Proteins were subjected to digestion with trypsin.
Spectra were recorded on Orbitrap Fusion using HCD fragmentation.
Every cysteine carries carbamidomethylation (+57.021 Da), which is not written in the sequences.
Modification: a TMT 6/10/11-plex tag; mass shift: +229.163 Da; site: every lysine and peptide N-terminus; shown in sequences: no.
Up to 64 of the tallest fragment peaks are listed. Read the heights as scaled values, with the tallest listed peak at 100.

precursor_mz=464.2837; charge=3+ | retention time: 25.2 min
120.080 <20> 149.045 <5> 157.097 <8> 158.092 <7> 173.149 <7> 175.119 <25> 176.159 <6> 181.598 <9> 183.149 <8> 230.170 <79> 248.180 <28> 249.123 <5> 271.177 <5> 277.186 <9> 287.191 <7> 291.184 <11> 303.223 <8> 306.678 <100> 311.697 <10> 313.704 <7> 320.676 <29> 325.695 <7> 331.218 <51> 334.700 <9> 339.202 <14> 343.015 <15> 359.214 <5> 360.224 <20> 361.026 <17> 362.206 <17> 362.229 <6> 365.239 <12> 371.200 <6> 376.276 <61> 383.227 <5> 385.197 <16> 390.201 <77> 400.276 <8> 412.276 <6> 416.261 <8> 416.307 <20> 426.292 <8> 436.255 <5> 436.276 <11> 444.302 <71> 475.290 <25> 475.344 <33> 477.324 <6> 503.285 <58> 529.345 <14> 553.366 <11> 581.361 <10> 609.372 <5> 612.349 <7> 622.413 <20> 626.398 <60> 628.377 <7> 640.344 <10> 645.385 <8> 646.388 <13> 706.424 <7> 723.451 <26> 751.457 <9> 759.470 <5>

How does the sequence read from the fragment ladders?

Precursor m/z 464.2837 at 3+ works out to 1389.829 Da neutral mass.

y ladder as read from the C-terminus, with water plus a proton (19.018) as the base:
y1 175.119: +156.101 = R
y3 416.261: +241.142 = possibly L/I + Q
y4 529.345: +113.084 = L/I
y5 626.398: +97.053 = P
y6 723.451: +97.053 = P
Last y ion to whole peptide (MH+): 667.39 = a gap that this step does not resolve

b-ion series, N-terminus onward, starting at 1.007 (a proton):
b1 331.218: +330.211 = T with the terminal +229.16
b2 444.302: +113.084 = L/I
b3 581.361: +137.059 = H

b 581.361 plus y 723.451 differs from the neutral mass plus two protons by 87.03 = S

These steps get as far as TLHSPPL(241.142 Da)R, leaving the gaps open. Mass does not tell L from I, so L stands for either.

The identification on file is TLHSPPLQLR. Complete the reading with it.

Gap 241.142 -> QL (241.143)
Total: 1389.830 Da calculated, 1389.829 Da from the precursor.

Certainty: 99%
Explained peaks: 230.170 (cleaved tag), 444.302 (b2+), 626.398 (y5+), 331.218 (b1+), 723.451 (y6+), 175.119 (y1+), 416.307 (a2+), 529.345 (y4+), 339.202 (int PLQ), 291.184 (b3++), 553.366 (a3+), 581.361 (b3+), 334.700 (b4++), 416.261 (y3+), 303.223 (a1+), 426.292 (b2-H2O+), 158.092 (y1-NH3+), 706.424 (y6-NH3+), 313.704 (y5++), 325.695 (b4-H2O++), 362.229 (y6++), 436.255 (int PPLQ), 383.227 (b5++), 609.372 (y5-NH3+), 271.177 (y2-NH3+)